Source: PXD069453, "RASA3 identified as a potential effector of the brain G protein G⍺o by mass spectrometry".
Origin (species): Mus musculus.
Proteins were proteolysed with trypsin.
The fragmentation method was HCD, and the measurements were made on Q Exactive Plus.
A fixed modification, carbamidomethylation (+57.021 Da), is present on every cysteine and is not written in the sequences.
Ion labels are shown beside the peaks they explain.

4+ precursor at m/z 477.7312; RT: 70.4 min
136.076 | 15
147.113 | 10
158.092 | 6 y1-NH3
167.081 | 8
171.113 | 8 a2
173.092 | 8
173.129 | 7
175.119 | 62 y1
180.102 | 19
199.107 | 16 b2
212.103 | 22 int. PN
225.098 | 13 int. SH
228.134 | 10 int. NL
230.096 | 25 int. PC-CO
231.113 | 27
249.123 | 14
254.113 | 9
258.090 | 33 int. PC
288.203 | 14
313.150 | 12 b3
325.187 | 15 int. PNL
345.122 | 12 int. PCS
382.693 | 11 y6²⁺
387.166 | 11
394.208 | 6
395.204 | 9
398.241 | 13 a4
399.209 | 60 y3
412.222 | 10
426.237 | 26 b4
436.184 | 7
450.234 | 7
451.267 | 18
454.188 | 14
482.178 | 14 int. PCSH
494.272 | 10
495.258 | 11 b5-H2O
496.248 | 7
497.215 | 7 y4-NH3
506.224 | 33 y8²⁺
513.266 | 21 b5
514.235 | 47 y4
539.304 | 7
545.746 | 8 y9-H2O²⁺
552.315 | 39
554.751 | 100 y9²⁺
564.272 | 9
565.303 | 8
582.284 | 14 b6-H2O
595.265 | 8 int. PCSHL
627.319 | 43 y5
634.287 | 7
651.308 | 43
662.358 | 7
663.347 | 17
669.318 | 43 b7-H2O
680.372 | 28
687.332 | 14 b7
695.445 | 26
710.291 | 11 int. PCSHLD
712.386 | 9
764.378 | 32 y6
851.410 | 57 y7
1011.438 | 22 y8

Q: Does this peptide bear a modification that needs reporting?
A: No modifications to list.

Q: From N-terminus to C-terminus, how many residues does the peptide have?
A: Residue count: 17.

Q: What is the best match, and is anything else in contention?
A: TPNLSSSLPCSHLDSHR
Estimated probability: 0.98
Other contenders: none in contention

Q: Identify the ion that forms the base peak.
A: Identity of m/z 554.751: y9²⁺ - the last 9 residues (PCSHLDSHR), charge 2+.

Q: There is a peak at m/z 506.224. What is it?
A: m/z 506.224 is due to y8²⁺, that is, the last 8 residues (CSHLDSHR), charge 2+.